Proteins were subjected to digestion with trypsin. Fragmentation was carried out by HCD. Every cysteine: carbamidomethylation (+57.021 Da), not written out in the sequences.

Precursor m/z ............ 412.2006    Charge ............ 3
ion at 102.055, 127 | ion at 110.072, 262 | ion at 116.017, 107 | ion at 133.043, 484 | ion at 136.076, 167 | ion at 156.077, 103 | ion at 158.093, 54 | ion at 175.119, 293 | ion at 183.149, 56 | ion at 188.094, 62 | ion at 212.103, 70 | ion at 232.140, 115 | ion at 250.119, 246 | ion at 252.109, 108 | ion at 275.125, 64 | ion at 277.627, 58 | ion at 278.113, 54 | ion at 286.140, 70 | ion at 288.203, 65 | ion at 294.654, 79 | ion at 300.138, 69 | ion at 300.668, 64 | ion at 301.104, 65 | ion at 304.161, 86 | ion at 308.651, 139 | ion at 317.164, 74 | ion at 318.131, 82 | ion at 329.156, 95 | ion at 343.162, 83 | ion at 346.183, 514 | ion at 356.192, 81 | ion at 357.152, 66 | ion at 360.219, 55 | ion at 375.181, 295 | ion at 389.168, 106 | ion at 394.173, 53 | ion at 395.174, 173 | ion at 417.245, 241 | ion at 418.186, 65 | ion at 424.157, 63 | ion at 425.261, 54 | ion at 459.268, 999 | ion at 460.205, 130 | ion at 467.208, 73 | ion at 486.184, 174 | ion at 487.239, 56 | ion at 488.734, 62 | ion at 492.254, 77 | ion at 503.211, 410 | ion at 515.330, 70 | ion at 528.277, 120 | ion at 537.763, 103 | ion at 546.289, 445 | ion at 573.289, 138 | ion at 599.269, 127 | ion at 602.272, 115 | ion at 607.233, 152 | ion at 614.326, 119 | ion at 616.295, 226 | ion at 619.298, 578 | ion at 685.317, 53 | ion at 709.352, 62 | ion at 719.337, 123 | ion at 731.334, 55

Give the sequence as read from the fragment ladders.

From precursor m/z 412.2006 and charge 3+, the neutral mass comes to 1233.580 Da.

y fragments, read from the C-terminus, starting with one water and one proton (19.018):
y1 175.119: +156.101 = R
y2 232.140: +57.021 = G
y3 346.183: +114.043 = N
y4 459.268: +113.085 = L/I
y5 619.298: +160.030 = C(+57.02)
Subtracting the last y ion from MH+: 615.29 = residues left unassigned

The b series goes from the N-terminus, and its starting value is a proton (1.007):
b2 318.131: +317.124 = possibly M + W (order not shown)
b3 389.168: +71.037 = A
b4 503.211: +114.043 = N
b5 616.295: +113.084 = L/I

These singly charged ions give only part of the sequence: [317.124]ANLCLNGR. Any L could be I.

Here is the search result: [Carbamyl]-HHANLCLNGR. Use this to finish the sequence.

[Carbamyl]-HH weighs 317.124, for the gap of 317.124.
The whole peptide comes to 1233.579 Da, against 1233.580 measured.

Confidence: near certain
Annotation:
175.119  y1
232.140  y2
346.183  y3
459.268  y4
619.298  y5
318.131  b2
389.168  b3
503.211  b4
252.109  b4^2
616.295  b5
308.651  b5^2
158.093  y1-NH3
329.156  y3-NH3
602.272  y5-NH3
486.184  b4-NH3
599.269  b5-NH3
300.138  b5-NH3^2
110.072  imm(H)
133.043  imm(C(cam))